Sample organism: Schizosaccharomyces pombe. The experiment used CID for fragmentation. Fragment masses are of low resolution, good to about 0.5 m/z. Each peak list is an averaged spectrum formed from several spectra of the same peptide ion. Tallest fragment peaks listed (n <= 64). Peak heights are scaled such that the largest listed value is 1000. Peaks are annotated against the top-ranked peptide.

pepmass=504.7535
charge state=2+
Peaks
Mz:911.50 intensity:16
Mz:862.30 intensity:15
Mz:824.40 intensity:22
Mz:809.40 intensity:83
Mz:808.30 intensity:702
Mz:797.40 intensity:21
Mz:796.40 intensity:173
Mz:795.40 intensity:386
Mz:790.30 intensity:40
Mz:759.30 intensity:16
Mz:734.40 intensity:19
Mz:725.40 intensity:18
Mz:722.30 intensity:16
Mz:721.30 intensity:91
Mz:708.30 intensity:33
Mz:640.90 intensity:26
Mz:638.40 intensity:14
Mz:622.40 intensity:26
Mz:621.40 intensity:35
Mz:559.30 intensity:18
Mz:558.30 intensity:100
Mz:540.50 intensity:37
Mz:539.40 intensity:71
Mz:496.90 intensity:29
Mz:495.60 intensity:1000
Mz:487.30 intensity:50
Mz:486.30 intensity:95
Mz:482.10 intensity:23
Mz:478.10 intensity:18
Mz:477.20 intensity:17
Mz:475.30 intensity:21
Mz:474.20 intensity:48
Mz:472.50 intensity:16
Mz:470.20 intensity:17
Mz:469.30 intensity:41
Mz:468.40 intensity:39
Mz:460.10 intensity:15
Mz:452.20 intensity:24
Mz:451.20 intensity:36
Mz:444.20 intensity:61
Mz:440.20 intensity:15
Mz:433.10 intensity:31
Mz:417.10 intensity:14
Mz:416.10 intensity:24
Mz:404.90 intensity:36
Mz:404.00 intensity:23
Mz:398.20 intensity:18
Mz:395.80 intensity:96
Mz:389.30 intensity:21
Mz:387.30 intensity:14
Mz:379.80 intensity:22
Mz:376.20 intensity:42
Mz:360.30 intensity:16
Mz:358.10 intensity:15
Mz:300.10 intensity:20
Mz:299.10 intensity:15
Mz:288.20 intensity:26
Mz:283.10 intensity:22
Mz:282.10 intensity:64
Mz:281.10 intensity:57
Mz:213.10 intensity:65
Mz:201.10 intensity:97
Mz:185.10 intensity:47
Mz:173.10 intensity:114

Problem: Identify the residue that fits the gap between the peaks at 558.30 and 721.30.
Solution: Gap of 163.00 observed, consistent with residue mass 163.06 for tyrosine (Y).

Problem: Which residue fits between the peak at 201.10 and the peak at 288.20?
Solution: The spacing of 87.10 matches serine (S), whose residue mass is 87.03.

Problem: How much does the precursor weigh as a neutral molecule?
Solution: In daltons, 1007.492, from (m/z − 1.00728) × 2.

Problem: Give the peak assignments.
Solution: 444.20 is y(4), 558.30 is y(5), 721.30 is y(6), 808.30 is y(7), 201.10 is b(2), 288.20 is b(3), 451.20 is b(4), 790.30 is y(7)-H2O, 395.80 is y(7)-H2O++, 433.10 is b(4)-H2O, 173.10 is a(2), 495.60 is precursor-H2O++, 559.30 is y(5) M+1, 722.30 is y(6) M+1, 809.40 is y(7) M+1

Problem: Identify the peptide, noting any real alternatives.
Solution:
  SLSYNPAEK: 98%